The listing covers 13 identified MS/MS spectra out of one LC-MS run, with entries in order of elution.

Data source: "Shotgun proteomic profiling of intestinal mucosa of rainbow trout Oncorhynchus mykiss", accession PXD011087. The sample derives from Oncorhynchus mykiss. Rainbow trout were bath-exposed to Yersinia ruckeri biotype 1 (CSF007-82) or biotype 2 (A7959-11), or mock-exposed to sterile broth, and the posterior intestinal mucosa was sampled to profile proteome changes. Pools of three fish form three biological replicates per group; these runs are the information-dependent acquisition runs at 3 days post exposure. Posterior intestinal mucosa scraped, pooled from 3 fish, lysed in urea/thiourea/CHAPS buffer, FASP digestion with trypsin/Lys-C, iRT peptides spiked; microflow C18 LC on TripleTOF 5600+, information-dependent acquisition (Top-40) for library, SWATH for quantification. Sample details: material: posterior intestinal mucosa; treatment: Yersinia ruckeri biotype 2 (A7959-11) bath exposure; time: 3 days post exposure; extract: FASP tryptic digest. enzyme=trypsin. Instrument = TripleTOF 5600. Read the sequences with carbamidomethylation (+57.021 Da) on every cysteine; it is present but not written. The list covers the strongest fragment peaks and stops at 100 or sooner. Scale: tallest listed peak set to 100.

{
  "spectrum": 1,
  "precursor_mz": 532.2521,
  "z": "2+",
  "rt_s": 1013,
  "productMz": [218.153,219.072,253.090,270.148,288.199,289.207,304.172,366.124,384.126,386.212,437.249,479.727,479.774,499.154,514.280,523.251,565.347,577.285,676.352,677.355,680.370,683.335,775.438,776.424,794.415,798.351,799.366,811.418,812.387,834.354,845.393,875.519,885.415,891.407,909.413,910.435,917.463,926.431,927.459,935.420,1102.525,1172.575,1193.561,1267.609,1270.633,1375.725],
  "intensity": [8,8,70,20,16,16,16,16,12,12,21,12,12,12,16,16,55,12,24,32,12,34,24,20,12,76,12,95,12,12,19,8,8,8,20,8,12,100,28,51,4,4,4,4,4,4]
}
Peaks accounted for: 565.347 is y4; 680.370 is y5 +D; 811.418 is y6 +M; 926.431 is y7 +D; 253.090 is b2 +HD; 384.126 is b3 +M; 499.154 is b4 +D; 909.413 is y7-NH3; 366.124 is b3-H2O; 523.251 is p-H2O++
Leading candidate: HDMDVYRK
Match confidence: secure
Runners-up: -

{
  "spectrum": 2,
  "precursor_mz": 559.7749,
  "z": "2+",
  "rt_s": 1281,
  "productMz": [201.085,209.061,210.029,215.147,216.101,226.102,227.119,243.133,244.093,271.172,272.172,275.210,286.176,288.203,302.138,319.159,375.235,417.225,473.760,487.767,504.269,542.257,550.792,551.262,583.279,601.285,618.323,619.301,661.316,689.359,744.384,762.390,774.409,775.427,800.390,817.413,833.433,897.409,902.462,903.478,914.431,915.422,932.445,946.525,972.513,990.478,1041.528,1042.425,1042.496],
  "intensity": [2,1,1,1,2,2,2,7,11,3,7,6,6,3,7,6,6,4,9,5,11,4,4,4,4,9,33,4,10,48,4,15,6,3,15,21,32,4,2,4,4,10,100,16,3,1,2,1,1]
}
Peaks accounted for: 288.203 is y2 +IR; 375.235 is y3 +S; 504.269 is y4 +E; 618.323 is y5 +N; 689.359 is y6 +A; 817.413 is y7 +Q; 932.445 is y8 +D; 302.138 is b3 +SVD; 271.172 is y2-NH3; 601.285 is y5-NH3; 800.390 is y7-NH3; 914.431 is y8-H2O; 915.422 is y8-NH3; 551.262 is p-NH3++; 244.093 is internal DQ
Leading candidate: SVDQANESIR
Match confidence: secure
Runners-up: -

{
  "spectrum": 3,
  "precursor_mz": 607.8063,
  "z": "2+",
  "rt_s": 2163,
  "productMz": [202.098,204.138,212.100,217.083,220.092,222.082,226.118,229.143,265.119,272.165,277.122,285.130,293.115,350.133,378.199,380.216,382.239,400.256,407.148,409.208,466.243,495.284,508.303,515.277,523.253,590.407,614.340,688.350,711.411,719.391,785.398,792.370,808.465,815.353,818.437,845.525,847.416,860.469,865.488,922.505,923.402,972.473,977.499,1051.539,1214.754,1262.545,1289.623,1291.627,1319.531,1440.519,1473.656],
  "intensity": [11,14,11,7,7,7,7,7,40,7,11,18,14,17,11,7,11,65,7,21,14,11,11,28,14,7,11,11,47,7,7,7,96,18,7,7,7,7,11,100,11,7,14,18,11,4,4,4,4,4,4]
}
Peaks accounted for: 204.138 is y2 +GK; 400.256 is y4 +PV; 515.277 is y5 +D; 614.340 is y6 +V; 711.411 is y7 +P; 808.465 is y8 +P; 865.488 is y9 +G; 922.505 is y10 +G; 1051.539 is y11 +E; 293.115 is b2 +YE; 350.133 is b3 +G; 815.353 is b8; 265.119 is a2; 409.208 is internal PPVD
Leading candidate: YEGGPPVDPVGK
Match confidence: secure
Runners-up: -

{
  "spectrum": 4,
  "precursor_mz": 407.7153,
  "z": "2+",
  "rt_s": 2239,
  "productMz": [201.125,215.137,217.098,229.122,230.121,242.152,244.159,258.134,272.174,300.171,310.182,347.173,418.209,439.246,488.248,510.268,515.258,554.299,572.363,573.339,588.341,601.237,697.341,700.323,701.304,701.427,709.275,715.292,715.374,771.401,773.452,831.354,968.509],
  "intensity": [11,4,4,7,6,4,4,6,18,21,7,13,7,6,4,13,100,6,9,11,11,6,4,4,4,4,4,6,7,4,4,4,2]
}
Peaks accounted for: 347.173 is y3 +GDR; 418.209 is y4 +A; 515.258 is y5 +P; 258.134 is y5++; 300.171 is b2 +LW; 272.174 is a2
Leading candidate: LWPAGDR
Match confidence: probable
Runners-up: -

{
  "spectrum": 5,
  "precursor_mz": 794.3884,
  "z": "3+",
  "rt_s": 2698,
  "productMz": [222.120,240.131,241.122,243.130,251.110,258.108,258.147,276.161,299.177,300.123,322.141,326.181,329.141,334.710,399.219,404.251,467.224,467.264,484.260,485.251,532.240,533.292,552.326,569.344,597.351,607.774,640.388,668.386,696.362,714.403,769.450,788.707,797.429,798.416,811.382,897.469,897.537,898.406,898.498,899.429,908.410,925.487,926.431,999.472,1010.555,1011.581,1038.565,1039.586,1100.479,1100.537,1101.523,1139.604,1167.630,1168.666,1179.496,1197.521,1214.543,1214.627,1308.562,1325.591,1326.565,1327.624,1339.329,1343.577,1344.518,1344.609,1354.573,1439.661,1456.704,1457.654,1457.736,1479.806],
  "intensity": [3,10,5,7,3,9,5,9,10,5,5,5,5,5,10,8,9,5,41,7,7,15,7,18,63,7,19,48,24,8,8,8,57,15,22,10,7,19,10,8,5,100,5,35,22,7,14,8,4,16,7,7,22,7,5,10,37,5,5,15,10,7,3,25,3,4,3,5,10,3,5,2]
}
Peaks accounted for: 404.251 is y3 +KEK; 533.292 is y4 +E; 696.362 is y5 +Y; 811.382 is y6 +D; 898.406 is y7 +S; 999.472 is y8 +T; 1214.543 is y10 +NT; 607.774 is y10++; 1343.577 is y11 +E; 1456.704 is y12 +L; 484.260 is b4; 597.351 is b5 +I; 299.177 is b5++; 668.386 is b6 +A; 797.429 is b7 +E; 399.219 is b7++; 925.487 is b8 +Q; 1038.565 is b9 +L; 1167.630 is b10 +E; 258.147 is y2-H2O; 1197.521 is y10-NH3; 1325.591 is y11-H2O; 1326.565 is y11-NH3; 1439.661 is y12-NH3; 326.181 is b6-NH3++; 640.388 is a6; 788.707 is p-NH3+++; 258.108 is internal EQ
Leading candidate: RQAQIAEQLENTTSDYEKEK
Match confidence: secure
Runners-up: -

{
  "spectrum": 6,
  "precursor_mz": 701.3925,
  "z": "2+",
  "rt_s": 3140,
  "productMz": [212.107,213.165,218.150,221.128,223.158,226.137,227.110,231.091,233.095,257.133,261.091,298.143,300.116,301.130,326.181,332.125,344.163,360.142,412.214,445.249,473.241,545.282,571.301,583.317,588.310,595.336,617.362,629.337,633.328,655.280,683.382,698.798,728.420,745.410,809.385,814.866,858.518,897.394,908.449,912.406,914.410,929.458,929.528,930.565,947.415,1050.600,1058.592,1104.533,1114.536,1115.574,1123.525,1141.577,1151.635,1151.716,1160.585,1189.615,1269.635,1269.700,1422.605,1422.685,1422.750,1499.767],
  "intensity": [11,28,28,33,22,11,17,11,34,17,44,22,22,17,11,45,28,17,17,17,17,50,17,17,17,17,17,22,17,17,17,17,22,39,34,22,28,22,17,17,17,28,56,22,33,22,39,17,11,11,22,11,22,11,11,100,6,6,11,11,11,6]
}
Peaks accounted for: 218.150 is y2 +AK; 617.362 is y6; 745.410 is y7 +Q; 858.518 is y8 +I; 929.528 is y9 +A; 1058.592 is y10 +E; 1189.615 is y11 +M; 473.241 is b4; 445.249 is a4; 332.125 is internal MEA
Leading candidate: LVMEAIQQATVAK
Match confidence: secure
Runners-up: -

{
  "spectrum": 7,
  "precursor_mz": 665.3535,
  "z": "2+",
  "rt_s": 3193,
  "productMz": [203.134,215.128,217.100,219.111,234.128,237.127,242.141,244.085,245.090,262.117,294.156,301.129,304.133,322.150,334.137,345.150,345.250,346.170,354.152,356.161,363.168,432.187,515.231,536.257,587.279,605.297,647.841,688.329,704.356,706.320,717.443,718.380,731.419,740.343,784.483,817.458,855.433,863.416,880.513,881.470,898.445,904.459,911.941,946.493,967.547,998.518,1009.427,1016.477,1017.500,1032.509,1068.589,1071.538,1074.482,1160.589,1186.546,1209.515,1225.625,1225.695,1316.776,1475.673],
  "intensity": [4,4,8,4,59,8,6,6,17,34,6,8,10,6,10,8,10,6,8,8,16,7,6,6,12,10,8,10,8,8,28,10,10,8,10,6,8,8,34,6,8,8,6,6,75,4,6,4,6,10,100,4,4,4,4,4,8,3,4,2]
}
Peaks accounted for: 345.250 is y3 +VVK; 717.443 is y7; 880.513 is y8 +Y; 967.547 is y9 +S; 1068.589 is y10 +T; 262.117 is b2 +NF; 363.168 is b3 +T; 245.090 is b2-NH3; 345.150 is b3-H2O; 432.187 is b4-H2O; 234.128 is a2
Leading candidate: NFTSYGTTLVVK
Match confidence: probable
Runners-up: -

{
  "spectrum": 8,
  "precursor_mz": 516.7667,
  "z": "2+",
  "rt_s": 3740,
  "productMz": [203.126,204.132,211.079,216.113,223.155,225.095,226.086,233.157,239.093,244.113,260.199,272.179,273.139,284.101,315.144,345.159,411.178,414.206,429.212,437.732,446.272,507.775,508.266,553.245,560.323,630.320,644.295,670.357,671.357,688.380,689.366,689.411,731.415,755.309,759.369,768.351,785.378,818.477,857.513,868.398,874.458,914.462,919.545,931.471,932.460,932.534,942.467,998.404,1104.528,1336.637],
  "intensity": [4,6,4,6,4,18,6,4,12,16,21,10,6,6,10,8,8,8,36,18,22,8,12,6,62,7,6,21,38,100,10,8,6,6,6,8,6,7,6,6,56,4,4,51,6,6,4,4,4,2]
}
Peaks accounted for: 260.199 is y2 +LK; 446.272 is y3 +W; 560.323 is y4 +N; 688.380 is y5 +Q; 874.458 is y6 +W; 437.732 is y6++; 931.471 is y7 +G; 345.159 is b3 +TGW; 671.357 is y5-NH3; 429.212 is y6-NH3++; 914.462 is y7-NH3; 868.398 is b7-H2O; 315.144 is internal WQ
Leading candidate: TGWQNWLK
Match confidence: secure
Runners-up: -

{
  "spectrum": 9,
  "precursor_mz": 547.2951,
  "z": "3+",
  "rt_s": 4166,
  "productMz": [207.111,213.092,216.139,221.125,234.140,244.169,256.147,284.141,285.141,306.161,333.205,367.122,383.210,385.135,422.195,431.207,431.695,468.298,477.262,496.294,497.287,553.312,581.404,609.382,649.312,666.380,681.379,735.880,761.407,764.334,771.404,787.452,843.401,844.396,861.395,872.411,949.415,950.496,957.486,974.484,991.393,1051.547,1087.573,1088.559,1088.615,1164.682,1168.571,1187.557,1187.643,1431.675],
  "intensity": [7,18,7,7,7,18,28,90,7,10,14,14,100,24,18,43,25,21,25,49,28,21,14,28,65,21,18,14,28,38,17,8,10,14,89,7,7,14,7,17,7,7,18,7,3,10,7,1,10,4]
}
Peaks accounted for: 234.140 is y2 +SK; 477.262 is y5 +GSV; 649.312 is y7 +GD; 764.334 is y8 +D; 861.395 is y9 +P; 431.207 is y9++; 974.484 is y10 +L; 1087.573 is y11 +I; 553.312 is b5; 843.401 is y9-H2O; 422.195 is y9-H2O++; 385.135 is internal PDGD; 496.294 is internal PWVI
Leading candidate: AVPWVILPDGDGSVSK
Match confidence: probable
Runners-up: -

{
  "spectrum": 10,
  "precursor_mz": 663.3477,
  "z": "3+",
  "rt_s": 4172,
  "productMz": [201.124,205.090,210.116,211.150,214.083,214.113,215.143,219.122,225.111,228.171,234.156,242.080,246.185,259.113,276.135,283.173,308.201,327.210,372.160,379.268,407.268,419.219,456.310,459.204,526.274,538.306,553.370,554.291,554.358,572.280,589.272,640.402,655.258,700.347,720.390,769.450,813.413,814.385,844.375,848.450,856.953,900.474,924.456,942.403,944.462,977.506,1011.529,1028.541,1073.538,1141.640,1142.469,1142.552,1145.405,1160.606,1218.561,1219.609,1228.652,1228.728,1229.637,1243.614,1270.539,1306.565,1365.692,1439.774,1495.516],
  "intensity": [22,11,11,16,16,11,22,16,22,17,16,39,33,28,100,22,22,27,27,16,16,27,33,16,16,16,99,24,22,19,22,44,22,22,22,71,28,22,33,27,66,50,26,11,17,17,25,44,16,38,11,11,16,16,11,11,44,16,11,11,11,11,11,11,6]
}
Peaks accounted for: 246.185 is y2 +VK; 456.310 is y4 +PL; 553.370 is y5 +P; 640.402 is y6 +S; 769.450 is y7 +E; 900.474 is y8 +M; 1028.541 is y9 +Q; 1141.640 is y10 +I; 1228.652 is y11 +S; 856.953 is y15++; 276.135 is b2 +FQ; 1219.609 is b10; 228.171 is y2-H2O; 1011.529 is y9-NH3; 848.450 is y15-NH3++; 259.113 is b2-NH3; 201.124 is internal IS; 407.268 is internal PPLV
Leading candidate: FQISFHSIQMESPPLVK
Match confidence: secure
Runners-up: -

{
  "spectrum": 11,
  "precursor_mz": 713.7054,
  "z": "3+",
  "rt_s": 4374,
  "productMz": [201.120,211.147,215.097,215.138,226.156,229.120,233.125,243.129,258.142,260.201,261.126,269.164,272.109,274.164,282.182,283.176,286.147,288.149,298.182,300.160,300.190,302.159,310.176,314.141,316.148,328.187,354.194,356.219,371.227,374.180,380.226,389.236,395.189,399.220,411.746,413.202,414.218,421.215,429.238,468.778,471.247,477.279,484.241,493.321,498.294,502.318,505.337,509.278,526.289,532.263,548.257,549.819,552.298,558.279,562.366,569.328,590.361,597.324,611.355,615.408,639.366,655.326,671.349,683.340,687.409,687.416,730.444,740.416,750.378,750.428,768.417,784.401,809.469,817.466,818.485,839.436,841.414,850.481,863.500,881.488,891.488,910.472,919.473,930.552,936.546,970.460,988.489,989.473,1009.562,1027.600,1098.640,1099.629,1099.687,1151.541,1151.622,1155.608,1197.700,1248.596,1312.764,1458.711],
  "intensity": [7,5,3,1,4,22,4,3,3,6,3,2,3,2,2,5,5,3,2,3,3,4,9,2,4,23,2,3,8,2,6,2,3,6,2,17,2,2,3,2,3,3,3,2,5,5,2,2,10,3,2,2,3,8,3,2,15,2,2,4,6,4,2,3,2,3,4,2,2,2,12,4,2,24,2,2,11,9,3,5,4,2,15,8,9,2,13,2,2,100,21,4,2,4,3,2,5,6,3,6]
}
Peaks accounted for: 310.176 is y2 +YK; 552.298 is y4 +LE; 683.340 is y5 +M; 784.401 is y6 +T; 841.414 is y7 +G; 421.215 is y7++; 988.489 is y8 +F; 1151.541 is y9 +Y; 1248.596 is y10 +P; 1458.711 is y12 +PL; 919.473 is y16++; 1151.622 is b11; 970.460 is y8-H2O; 910.472 is y16-H2O++
Leading candidate: MGIPGPKPLPYFGTMLEYK
Match confidence: probable
Runners-up: -

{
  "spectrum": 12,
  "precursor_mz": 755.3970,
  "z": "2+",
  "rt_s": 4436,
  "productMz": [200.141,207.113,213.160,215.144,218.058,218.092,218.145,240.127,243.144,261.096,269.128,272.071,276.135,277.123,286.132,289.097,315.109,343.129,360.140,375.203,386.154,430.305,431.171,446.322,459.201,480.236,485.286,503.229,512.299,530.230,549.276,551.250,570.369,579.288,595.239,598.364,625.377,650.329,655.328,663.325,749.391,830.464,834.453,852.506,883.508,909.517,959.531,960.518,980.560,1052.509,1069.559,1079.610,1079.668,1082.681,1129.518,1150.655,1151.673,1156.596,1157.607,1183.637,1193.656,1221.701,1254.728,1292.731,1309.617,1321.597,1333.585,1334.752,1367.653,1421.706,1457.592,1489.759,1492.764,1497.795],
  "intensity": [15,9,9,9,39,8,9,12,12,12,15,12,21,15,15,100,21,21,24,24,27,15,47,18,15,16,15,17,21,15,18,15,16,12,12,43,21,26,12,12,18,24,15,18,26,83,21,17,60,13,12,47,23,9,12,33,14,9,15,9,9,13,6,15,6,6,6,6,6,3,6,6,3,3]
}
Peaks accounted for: 430.305 is y4; 852.506 is y7 +FFQ; 909.517 is y8 +G; 980.560 is y9 +A; 1079.610 is y10 +V; 1150.655 is y11 +A; 1221.701 is y12 +A; 1292.731 is y13 +A; 218.058 is b2 +CG; 289.097 is b3 +A; 360.140 is b4 +A; 431.171 is b5 +A; 530.230 is b6 +V; 200.141 is y2-H2O; 276.135 is internal AGF; 375.203 is internal FQV
Leading candidate: CGAAAVAGFFQVLAK
Match confidence: secure
Runners-up: -

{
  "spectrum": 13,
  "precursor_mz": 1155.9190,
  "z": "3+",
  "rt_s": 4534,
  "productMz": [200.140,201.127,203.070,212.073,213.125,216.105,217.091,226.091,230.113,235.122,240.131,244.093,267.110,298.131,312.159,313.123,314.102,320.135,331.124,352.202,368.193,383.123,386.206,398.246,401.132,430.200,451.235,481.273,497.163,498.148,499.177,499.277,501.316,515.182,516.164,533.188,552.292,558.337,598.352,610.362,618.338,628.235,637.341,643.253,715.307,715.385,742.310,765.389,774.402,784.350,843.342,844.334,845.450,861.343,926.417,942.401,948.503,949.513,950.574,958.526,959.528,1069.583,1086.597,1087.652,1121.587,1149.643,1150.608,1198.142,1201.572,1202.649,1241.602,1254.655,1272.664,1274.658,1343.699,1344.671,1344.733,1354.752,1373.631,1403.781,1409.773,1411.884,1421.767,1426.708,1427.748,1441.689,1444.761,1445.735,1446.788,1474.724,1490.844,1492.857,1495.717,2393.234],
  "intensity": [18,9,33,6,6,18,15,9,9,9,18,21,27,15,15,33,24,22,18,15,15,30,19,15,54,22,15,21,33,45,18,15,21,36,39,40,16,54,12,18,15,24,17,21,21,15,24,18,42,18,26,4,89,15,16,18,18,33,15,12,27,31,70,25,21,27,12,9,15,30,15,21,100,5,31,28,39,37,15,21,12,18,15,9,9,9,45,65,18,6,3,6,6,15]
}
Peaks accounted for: 501.316 is y4; 558.337 is y5 +G; 774.402 is y7 +SE; 845.450 is y8 +A; 958.526 is y9 +L; 1086.597 is y10 +Q; 1272.664 is y12 +AD; 1343.699 is y13 +A; 1444.761 is y14 +T; 2393.234 is y24; 331.124 is b3 +QSD; 533.188 is b5 +SD; 861.343 is b8 +QVT; 1201.572 is b12; 1069.583 is y10-NH3; 1254.655 is y12-H2O; 1426.708 is y14-H2O; 1344.733 is y27-H2O++; 314.102 is b3-NH3; 401.132 is b4-NH3; 515.182 is b5-H2O; 516.164 is b5-NH3; 742.310 is b7-H2O; 843.342 is b8-H2O; 844.334 is b8-NH3; 942.401 is b9-H2O; 1441.689 is b15-NH3; 1445.735 is b29-H2O++; 1474.724 is b30-NH3++; 244.093 is internal DQ; 267.110 is internal HE
Leading candidate: QSDSDQVTVIGAGVTLHEALTAADQLASEGVNIR
Match confidence: probable
Runners-up: -